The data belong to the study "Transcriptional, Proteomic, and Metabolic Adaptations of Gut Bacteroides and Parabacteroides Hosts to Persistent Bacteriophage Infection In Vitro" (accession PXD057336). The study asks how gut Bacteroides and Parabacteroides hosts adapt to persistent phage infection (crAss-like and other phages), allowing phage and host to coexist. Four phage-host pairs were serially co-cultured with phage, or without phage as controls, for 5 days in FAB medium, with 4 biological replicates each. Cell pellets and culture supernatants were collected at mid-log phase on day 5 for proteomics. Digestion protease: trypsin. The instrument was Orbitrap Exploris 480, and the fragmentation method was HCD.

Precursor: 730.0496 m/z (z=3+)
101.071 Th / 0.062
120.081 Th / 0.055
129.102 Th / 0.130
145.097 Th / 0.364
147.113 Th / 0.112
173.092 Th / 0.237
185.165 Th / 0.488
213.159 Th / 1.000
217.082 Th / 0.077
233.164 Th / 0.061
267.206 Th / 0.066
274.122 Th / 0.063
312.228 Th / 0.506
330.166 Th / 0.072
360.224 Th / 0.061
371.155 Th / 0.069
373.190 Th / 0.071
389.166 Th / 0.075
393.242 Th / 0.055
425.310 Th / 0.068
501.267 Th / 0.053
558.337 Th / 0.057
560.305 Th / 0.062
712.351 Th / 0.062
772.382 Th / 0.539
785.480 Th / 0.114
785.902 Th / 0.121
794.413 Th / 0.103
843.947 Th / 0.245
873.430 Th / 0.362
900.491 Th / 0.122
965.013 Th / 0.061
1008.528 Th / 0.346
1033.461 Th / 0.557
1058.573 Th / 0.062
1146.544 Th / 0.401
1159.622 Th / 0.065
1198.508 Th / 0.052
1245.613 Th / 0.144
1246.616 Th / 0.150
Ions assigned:
101.071,imm. Q
129.102,y1-18
145.097,a2
147.113,y1
173.092,b2
330.166,internal SEI
371.155,b4-18
389.166,b4
393.242,y7^2
712.351,b7-17
785.480,y7
785.902,y15-17^2
794.413,y15^2
843.947,y16^2
900.491,y17^2
965.013,y18^2
1008.528,y19^2
1058.573,y10
1159.622,y11
Leading candidate: TASEIVQGDKTGDTPLSEIVK (prob. 0.90)
Mods: none
Chemical formula: C93H158N24O36
Monoisotopic mass: 2187.1271 Da
Backbone bonds with an ion: 9 of 20
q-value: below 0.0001
Neutral mass: 2187.127 Da
Order not shown by the fragments: T1-A2, Q7-K10, G12-T14, P15-V20
Looks chimeric with: VLVLC[Carbamidomethyl]TPDAEAAAK (2+), giving b2 213.159, b3 312.228, y4 360.224, b4 425.310, y6 560.305, y8 772.382, y9 873.430, y10 1033.461, y11 1146.544, y12 1245.613